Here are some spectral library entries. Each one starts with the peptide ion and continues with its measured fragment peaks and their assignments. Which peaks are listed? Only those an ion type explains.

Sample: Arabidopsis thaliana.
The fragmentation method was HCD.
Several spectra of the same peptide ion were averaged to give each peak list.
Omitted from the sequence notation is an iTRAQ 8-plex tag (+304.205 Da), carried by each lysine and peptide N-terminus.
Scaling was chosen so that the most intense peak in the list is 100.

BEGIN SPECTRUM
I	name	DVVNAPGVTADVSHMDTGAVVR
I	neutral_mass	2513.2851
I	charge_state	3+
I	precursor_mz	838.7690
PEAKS
  110.071,44.12 (immonium H)
  155.081,27.69 (internal PG)
  158.093,5.95 (y1-17)
  175.118,27.37 (y1)
  187.107,8.44 (internal VS)
  214.118,8.54 (internal VN)
  225.098,16.53 (internal SH)
  228.134,8.45 (internal GAV)
  230.113,6.54 (internal TGA)
  254.150,11.05 (internal PGV)
  257.160,7.16 (y2-17)
  269.106,6.32 (internal HM)
  288.118,11.04 (internal TAD)
  305.208,13.95 (cleaved tag)
  329.183,7.99 (internal GVTA)
  345.143,6.14 (internal DTGA)
  420.236,100.00 (b1)
  491.308,11.67 (a2)
  493.250,8.51 (y9^2+)
  501.315,6.63 (y5)
  519.304,61.82 (b2)
  541.260,8.98 (internal PGVTAD)
  590.378,7.05 (a3)
  602.361,71.14 (y6)
  618.373,40.55 (b3)
  717.388,23.19 (y7)
  732.416,60.35 (b4)
  775.460,9.81 (a5)
  803.453,44.38 (b5)
  848.427,29.86 (y8)
  957.525,10.99 (b7)
  985.497,10.10 (y9)
  1072.514,13.71 (y10)
END SPECTRUM
How sure: almost certain, 99%

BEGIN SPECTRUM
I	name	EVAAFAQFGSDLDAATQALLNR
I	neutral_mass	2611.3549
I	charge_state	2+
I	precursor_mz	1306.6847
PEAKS
  175.118,9.25 (y1)
  272.133,5.87 (y2-17)
  402.245,3.87 (y3)
  406.255,9.92 (a1)
  434.250,100.00 (b1)
  505.327,13.94 (a2)
  515.333,6.44 (y4)
  576.362,7.92 (a3)
  586.366,6.74 (y5)
  604.357,62.40 (b3)
  647.399,3.64 (a4)
  675.394,45.43 (b4)
  822.461,17.85 (b5)
  893.498,8.36 (b6)
  957.543,49.51 (y9)
  1021.572,4.23 (b7)
  1185.646,9.50 (y11)
END SPECTRUM
How sure: almost certain, 99%